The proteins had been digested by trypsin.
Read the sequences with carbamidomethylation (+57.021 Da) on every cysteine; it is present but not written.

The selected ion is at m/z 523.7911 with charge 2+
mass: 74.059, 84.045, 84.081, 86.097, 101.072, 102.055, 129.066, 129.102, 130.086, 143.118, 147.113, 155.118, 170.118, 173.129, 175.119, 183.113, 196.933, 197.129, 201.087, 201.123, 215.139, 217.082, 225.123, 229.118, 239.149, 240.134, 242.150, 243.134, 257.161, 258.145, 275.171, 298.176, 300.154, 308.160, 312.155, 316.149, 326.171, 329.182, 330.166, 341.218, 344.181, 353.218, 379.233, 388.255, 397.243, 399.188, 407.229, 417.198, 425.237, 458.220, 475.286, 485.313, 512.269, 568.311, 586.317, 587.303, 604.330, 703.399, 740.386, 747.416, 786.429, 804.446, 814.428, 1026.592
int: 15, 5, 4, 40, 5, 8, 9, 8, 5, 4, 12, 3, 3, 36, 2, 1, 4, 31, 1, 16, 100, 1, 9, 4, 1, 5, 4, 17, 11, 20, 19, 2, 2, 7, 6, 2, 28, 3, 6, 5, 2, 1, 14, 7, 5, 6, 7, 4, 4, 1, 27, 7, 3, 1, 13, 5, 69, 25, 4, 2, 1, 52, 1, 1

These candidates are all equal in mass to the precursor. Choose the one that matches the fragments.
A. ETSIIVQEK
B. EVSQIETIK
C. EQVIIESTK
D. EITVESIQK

Option: D; peptide: EITVESIQK.

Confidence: 99%
Fragment matches: immonium T at 74.059, immonium E-18 at 84.045, immonium K-17 at 84.081, immonium L/I at 86.097, immonium Q at 101.072, a1 at 102.055, y1-18 at 129.102, y1-17 at 130.086, y1 at 147.113, int(TV-28) at 173.129, int(TV-18) at 183.113, int(TV) at 201.123, a2 at 215.139, int(ES) at 217.082, b2-18 at 225.123, int(VE) at 229.118, int(IQ) at 242.150, b2 at 243.134, y2-18 at 257.161, y2-17 at 258.145, y2 at 275.171, int(TVE-18) at 312.155, int(VES) at 316.149, b3-18 at 326.171, int(SIQ) at 329.182, int(TVE) at 330.166, b3 at 344.181, y3 at 388.255, int(TVES) at 417.198, b4-18 at 425.237, y4 at 475.286, y5-18 at 586.317, y5-17 at 587.303, y5 at 604.330, y6 at 703.399, y7-18 at 786.429, y7 at 804.446